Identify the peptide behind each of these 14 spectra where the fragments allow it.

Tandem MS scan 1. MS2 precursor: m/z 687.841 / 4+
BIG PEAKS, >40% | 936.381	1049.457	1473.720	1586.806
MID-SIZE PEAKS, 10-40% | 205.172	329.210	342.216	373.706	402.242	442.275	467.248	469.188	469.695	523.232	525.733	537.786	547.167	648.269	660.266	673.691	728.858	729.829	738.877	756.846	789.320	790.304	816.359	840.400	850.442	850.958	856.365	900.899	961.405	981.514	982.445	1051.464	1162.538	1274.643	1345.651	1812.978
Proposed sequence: M[+15.9949]DNSTIE[-18.0106]FLLLQASDGIHHWTPPK
Est. probability: 0.10
Other contenders: M[+15.9949]DNST[-18.0106]IEFLLLQASDGIHHWTPPK (0.10); M[+15.9949]DNS[-18.0106]TIEFLLLQASDGIHHWTPPK (0.10); M[+15.9949]D[-18.0106]NSTIEFLLLQASDGIHHWTPPK (0.10)
Localization is not certain.
Labelled peaks, taking the likeliest candidate:
* 442.275 = y4
* 660.266 = b6-H2O
* 728.858 = y13-NH3²⁺
* 789.320 = b7
* 850.442 = y15²⁺
* 936.381 = b8
* 1049.457 = b9
* 1162.538 = b10
* 1274.643 = y11
* 1345.651 = y12
* 1473.720 = y13
* 1586.806 = y14
* 1812.978 = y16

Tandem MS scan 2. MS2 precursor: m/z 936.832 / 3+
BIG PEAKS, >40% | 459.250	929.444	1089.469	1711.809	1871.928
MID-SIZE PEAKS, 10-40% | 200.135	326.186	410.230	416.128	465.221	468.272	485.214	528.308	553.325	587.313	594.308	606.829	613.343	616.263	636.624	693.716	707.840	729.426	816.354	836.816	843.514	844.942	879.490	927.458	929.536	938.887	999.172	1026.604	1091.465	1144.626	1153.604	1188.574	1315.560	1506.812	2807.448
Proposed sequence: M[+15.9949]SASQLE[-18.0106]ALC[+57.0215]PQVINAALALAAKPQSK
Est. probability: 0.15
Other contenders: M[+15.9949]SAS[-18.0106]QLEALC[+57.0215]PQVINAALALAAKPQSK (0.10); M[+15.9949]S[-18.0106]ASQLEALC[+57.0215]PQVINAALALAAKPQSK (0.10)
Localization is not certain.
Labelled peaks, taking the likeliest candidate:
* 459.250 = y4
* 485.214 = int C[+57.0215]PQV
* 729.426 = y7
* 816.354 = b8
* 929.444 = b9
* 1089.469 = b10
* 1144.626 = y22²⁺
* 1711.809 = b16

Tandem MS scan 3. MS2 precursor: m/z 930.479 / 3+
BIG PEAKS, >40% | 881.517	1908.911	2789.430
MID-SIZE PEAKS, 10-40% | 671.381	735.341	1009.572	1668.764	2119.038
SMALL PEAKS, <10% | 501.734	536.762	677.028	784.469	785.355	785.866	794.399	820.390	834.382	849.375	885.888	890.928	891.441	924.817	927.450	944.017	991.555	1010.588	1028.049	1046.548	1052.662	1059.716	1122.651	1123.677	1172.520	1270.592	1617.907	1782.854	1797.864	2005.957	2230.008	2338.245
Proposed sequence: GEAGHP[+15.9949]GLP[+15.9949]GPP[+15.9949]GPP[+15.9949]GEVIQPLPIQASR
Est. probability: 0.35
Labelled peaks:
* 501.734 = b11²⁺
* 671.381 = y6
* 735.341 = b8
* 784.469 = y7
* 834.382 = b18²⁺
* 881.517 = y8
* 890.928 = b19²⁺
* 924.817 = parent-NH3³⁺
* 991.555 = y9-H2O
* 1009.572 = y9
* 1028.049 = y20²⁺
* 1122.651 = y10
* 1172.520 = b13
* 1617.907 = y15
* 1908.911 = b20
* 2005.957 = b21
* 2119.038 = b22
* 2338.245 = y23
* 2789.430 = parent

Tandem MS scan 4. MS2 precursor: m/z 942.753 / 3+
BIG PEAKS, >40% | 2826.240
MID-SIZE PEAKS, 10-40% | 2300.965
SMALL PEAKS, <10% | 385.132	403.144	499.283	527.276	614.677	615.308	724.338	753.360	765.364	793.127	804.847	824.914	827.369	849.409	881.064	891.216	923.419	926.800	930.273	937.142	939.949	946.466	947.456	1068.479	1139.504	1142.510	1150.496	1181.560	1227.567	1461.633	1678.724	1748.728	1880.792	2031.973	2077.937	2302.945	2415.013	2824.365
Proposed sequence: IGELNPEDSMSPSVEASDPYADDPIR with a sodium ion in place of a proton (+21.982 Da); the site is not settled
Est. probability: 0.40
Labelled peaks:
* 499.283 = a5
* 527.276 = b5
* 615.308 = y5
* 827.369 = y15²⁺
* 849.409 = y7
* 946.466 = y8
* 1068.479 = b10-H2O
* 1150.496 = y21²⁺
* 1678.724 = b16
* 1748.728 = b17-NH3
* 1880.792 = b18
* 2826.240 = parent

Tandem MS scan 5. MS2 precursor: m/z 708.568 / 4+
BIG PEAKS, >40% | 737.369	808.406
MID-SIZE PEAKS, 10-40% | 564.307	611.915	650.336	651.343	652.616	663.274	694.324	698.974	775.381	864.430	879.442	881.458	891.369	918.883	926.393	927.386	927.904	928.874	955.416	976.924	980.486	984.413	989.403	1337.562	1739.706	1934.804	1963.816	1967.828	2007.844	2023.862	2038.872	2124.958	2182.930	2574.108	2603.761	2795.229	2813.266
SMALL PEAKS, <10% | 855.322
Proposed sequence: EKLC[+57.0215]YVALDFENEMATAASSSSLEK with a calcium ion in place of two protons (+37.947 Da) (unlocalised)
Est. probability: 0.40
Labelled peaks:
* 650.336 = y6
* 694.324 = b5
* 737.369 = y7
* 775.381 = b6-H2O
* 808.406 = y8
* 864.430 = b7
* 879.442 = y9
* 926.393 = b15²⁺
* 980.486 = y10
* 984.413 = y18²⁺
* 1739.706 = y16
* 1934.804 = b16-H2O
* 1967.828 = y18
* 2023.862 = b17
* 2038.872 = y19
* 2574.108 = y23

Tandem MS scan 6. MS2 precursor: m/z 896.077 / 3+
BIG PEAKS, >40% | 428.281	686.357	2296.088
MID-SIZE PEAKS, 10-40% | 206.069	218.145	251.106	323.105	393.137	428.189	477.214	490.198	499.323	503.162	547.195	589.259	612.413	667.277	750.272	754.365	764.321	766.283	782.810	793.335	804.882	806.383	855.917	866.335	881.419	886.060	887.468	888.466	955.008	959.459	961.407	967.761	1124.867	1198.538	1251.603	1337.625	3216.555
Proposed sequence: DYNPGSMTIVSNASC[+57.0215]TTN[+0.9840]C[+57.0215]LAPLAK
Est. probability: 0.85
Elemental formula: C111H180N30O41S3
Explained intensity: 36%
Bonds covered: 8 of 24
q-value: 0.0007
Labelled peaks:
* 251.106 = a2
* 393.137 = b3
* 428.281 = y4
* 490.198 = b4
* 499.323 = y5
* 612.413 = y6
* 804.882 = y15²⁺
* 866.335 = b8
* 887.468 = y8
* 888.466 = y8 13C
* 961.407 = b9-H2O

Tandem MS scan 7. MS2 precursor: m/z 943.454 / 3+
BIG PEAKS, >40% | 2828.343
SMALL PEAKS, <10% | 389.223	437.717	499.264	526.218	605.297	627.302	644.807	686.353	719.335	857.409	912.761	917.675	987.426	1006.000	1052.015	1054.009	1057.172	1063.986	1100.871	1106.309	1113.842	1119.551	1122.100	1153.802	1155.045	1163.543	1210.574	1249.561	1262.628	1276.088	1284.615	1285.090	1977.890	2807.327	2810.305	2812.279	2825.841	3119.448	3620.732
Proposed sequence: FIQDSIFGLC[+57.0215]PHMTEDNKDLIQGK plus a sodium ion in place of a proton (+21.982 Da), site not determined
Est. probability: 0.40
Labelled peaks:
* 389.223 = b3
* 719.335 = b12²⁺
* 1052.015 = y18²⁺
* 1276.088 = y22-NH3²⁺
* 1284.615 = y22²⁺

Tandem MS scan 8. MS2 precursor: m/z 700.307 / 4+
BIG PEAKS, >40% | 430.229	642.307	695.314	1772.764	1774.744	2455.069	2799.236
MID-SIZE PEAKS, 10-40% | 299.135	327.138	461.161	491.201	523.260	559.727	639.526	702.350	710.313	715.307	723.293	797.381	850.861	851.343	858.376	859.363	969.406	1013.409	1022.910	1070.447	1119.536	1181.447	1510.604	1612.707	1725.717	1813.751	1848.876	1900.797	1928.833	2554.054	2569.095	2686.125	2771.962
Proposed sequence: IDDPTDSKPEDWDKPEHIPDPDAK + a calcium ion in place of two protons (+37.947 Da) (site open)
Est. probability: 0.40
Labelled peaks:
* 430.229 = y4
* 559.727 = b10-H2O²⁺
* 642.307 = y6
* 1013.409 = b17-H2O²⁺
* 1070.447 = b18-NH3²⁺
* 2455.069 = y21

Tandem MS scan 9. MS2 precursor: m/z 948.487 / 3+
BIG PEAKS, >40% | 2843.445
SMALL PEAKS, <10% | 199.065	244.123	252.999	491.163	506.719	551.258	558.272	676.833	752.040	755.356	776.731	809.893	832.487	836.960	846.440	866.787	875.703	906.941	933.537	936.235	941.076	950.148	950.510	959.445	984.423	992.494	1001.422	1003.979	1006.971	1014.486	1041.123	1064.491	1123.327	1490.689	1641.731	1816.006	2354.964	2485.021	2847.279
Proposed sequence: no peptide assigned

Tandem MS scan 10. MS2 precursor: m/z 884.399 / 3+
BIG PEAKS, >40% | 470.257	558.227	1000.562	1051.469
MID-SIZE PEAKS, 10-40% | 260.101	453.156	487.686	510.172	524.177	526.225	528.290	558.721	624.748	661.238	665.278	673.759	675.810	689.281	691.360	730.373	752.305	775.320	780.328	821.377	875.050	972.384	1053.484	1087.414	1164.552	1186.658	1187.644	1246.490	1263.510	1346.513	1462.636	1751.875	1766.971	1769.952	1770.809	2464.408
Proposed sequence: M[+15.9949]VHN[-17.0265]GIEYGDMQLIC[+57.0215]EAYHLMK
Est. probability: 0.35
Labelled peaks:
* 524.177 = int C[+57.0215]EAY
* 528.290 = y4
* 558.227 = b10²⁺
* 691.360 = y5
* 780.328 = b7
* 1051.469 = y8
* 1164.552 = y9
* 1246.490 = b11

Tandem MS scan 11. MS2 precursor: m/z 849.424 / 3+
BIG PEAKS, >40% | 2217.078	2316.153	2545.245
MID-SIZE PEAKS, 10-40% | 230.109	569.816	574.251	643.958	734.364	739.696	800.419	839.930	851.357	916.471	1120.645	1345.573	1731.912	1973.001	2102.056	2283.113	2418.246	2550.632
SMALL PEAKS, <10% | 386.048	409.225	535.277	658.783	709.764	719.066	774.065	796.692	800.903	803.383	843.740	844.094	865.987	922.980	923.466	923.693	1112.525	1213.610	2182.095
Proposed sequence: no confident match

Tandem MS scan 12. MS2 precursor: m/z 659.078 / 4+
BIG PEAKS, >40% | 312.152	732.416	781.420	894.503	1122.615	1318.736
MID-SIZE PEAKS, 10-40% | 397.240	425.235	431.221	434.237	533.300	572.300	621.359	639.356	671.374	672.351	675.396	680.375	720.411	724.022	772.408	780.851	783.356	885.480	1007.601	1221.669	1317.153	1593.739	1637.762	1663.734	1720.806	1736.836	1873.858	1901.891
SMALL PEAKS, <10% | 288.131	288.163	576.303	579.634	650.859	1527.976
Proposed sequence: not identified

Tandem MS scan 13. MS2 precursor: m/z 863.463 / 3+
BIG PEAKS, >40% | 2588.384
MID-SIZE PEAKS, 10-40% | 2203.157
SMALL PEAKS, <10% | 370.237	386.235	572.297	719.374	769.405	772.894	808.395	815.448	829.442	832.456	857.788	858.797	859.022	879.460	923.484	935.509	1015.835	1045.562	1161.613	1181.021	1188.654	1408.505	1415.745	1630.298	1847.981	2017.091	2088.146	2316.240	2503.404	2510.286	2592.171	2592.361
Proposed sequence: SGKLDAFLVLEQLRC[+57.0215]N[+0.9840]GVLEGIR
Est. probability: 0.85
Elemental formula: C113H190N32O35S
Explained intensity: 82%
Bonds covered: 11 of 22
Labelled peaks:
* 386.235 = b4
* 572.297 = b6
* 719.374 = b7
* 772.894 = y13²⁺
* 815.448 = y21³⁺
* 829.442 = y14²⁺
* 832.456 = b8
* 857.788 = parent-NH3³⁺
* 923.484 = b16²⁺
* 935.509 = y16²⁺
* 1415.745 = y12
* 2017.091 = y17
* 2088.146 = y18
* 2203.157 = y19
* 2316.240 = y20
* 2588.384 = parent

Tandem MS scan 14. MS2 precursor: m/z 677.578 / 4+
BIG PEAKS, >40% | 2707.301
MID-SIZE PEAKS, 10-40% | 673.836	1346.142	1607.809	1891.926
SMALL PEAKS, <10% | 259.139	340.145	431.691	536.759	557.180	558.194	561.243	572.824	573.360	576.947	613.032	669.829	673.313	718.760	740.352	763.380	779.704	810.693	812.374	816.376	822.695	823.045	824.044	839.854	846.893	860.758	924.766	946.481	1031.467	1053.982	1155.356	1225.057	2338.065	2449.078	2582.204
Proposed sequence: unassigned

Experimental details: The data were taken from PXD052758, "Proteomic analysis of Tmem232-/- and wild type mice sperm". Taxon: Mus musculus. The digest was prepared with trypsin. Measurements were performed with timsTOF Pro as the instrument. Processing: isotope clusters collapsed and converted to charge 1; other peaks left as measured.